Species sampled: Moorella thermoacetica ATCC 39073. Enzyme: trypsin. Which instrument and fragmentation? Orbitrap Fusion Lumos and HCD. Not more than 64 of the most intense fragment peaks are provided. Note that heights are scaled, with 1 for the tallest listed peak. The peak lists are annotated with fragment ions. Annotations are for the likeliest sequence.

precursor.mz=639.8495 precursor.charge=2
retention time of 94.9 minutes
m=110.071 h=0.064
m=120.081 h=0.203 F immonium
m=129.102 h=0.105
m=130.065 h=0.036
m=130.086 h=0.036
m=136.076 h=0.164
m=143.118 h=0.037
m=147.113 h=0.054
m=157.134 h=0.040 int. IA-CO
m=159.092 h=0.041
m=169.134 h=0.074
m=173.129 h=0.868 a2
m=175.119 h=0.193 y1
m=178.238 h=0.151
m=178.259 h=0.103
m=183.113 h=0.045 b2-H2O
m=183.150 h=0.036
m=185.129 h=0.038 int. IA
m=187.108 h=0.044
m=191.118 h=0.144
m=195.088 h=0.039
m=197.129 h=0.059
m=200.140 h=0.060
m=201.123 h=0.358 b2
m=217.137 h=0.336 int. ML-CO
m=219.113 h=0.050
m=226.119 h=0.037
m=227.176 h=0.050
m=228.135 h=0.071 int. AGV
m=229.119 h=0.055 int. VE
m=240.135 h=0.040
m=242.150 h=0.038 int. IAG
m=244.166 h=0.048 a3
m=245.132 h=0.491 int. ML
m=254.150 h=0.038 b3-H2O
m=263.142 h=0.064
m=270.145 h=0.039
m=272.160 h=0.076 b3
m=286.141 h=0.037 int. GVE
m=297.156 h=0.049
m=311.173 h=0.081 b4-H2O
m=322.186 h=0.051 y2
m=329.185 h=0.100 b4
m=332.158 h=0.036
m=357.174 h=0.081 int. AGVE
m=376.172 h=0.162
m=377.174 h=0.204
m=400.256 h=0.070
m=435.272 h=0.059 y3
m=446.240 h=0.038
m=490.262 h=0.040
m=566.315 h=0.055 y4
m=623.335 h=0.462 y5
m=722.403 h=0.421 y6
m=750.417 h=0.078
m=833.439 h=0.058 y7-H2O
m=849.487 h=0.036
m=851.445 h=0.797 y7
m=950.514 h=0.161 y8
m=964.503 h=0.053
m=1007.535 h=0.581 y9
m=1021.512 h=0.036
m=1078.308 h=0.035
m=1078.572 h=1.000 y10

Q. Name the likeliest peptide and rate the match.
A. SIAGVEVGMLFR - 99%

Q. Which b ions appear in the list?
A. b2, b3 and b4.